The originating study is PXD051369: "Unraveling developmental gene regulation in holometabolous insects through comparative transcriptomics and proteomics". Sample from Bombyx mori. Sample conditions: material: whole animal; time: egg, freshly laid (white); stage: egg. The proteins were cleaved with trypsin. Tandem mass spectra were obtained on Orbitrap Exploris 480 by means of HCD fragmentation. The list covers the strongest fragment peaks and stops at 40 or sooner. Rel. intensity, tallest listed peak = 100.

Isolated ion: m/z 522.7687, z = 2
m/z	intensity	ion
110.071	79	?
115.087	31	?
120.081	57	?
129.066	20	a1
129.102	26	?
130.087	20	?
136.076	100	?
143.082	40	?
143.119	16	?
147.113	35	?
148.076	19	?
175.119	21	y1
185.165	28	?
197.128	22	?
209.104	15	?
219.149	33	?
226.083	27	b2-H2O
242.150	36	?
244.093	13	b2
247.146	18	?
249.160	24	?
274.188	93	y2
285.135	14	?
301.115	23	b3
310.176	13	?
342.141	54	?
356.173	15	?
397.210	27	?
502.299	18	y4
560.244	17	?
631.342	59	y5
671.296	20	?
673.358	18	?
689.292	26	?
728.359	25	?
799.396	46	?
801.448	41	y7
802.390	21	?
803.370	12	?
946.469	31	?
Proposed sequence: (+42.01)-NSGIELDVR
How sure: 0.75